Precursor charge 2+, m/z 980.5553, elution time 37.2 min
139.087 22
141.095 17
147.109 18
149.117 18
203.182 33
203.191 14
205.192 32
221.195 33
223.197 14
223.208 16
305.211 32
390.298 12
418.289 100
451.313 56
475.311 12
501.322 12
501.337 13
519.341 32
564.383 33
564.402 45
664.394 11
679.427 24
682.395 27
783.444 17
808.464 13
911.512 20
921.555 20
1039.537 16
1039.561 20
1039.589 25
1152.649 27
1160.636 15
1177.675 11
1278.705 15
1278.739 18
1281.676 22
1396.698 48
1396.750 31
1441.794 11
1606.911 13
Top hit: [iTRAQ8plex]-LTYTQQLEDLK[iTRAQ8plex] (99%)
Explained intensity: 59% | Backbone bonds with an ion: 10 of 10 | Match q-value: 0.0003 | Protein: Myosin-7 (MYH7, A0ABI7YM36) | Location: 1306-1316 | Observed mass: 1959.096 Da | Order not fixed by the main ion series: none
Interpreted peaks: {"305.211": "cleaved tag", "390.298": "a(1)", "418.289": "b(1)", "451.313": "y(1)", "501.337": "b(2)-H2O", "519.341": "b(2)", "564.402": "y(2)", "664.394": "b(3)-H2O", "679.427": "y(3)", "682.395": "b(3)", "783.444": "b(4)", "808.464": "y(4)", "911.512": "b(5)", "921.555": "y(5)", "1039.561": "b(6)", "1152.649": "b(7)", "1160.636": "y(7)-NH3", "1177.675": "y(7)", "1278.705": "y(8)", "1281.676": "b(8)", "1396.750": "b(9)", "1441.794": "y(9)"}

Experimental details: The sample is from Felis catus. The sample: time: 7 days post-infection. The protease used was trypsin. Acquisition instrument: TripleTOF 5600.